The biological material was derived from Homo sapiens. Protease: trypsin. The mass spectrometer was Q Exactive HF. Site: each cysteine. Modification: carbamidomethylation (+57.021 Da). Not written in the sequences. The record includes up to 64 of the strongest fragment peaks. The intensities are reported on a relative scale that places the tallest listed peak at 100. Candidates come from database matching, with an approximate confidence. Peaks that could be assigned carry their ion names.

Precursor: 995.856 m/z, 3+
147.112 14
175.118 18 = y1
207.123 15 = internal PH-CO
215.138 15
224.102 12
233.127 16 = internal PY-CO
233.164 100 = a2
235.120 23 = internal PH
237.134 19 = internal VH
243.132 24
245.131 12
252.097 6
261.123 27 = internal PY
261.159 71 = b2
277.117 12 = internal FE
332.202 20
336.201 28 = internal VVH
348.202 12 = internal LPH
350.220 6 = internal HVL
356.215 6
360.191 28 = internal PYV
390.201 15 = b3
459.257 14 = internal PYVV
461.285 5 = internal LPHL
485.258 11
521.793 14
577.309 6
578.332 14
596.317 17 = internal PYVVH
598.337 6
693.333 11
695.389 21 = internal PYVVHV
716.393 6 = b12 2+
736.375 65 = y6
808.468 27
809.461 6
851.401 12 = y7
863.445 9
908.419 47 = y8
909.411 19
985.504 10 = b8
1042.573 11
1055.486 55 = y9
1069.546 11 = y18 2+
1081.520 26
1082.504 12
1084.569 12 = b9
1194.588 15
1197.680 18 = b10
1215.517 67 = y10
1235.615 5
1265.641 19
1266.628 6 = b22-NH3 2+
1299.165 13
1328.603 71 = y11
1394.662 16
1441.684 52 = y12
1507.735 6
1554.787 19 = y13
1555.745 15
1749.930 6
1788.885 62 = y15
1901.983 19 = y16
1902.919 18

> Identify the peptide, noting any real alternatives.
1. LFEPYVVHVLPHLLLCFGDGNQYVR (almost certain, 99%)

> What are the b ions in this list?
b2, b3, b8, b9, b10 and b12.

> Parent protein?
Stalled ribosome sensor GCN1 (GCN1, Q92616), residues 1452 to 1476.

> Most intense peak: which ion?
Ion a2 is the peak at m/z 233.164: the first 2 residues (LF), charge 1+, minus CO.

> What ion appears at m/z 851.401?
m/z 851.401 represents y7, namely the last 7 residues (DGNQYVR), charge 1+.